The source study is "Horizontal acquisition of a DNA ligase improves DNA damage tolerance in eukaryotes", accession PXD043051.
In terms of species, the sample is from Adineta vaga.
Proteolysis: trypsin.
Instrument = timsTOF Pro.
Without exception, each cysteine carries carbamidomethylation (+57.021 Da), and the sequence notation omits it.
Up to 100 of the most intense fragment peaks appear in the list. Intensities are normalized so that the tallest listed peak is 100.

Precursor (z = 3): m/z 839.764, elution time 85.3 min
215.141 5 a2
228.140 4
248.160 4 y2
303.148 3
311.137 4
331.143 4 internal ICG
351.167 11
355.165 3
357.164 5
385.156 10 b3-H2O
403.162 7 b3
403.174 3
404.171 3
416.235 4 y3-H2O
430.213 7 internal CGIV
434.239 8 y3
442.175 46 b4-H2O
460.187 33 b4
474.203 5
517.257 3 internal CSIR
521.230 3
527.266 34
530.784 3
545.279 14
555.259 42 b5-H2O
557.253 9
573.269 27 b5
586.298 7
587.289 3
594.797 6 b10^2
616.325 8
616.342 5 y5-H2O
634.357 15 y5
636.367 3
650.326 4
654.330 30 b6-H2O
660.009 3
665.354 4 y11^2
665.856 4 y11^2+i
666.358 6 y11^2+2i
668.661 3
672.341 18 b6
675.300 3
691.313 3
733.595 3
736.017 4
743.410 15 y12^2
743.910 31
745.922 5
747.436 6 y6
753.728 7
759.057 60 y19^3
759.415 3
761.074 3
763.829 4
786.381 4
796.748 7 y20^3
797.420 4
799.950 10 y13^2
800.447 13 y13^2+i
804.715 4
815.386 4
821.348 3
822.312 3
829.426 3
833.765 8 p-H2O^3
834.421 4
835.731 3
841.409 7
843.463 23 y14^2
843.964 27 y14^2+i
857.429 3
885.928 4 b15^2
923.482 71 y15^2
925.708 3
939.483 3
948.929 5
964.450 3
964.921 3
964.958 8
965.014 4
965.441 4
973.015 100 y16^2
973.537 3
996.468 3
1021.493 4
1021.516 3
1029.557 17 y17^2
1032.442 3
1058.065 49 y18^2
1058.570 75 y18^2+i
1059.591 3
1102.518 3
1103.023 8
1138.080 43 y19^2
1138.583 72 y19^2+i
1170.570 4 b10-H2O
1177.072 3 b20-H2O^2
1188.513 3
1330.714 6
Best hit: EICGIVCSIRPQEDLISIWTK, probability 99%
Observed mass: 2516.270 Da; Order taken from the database: P11-L15, S17-I18, T20-K21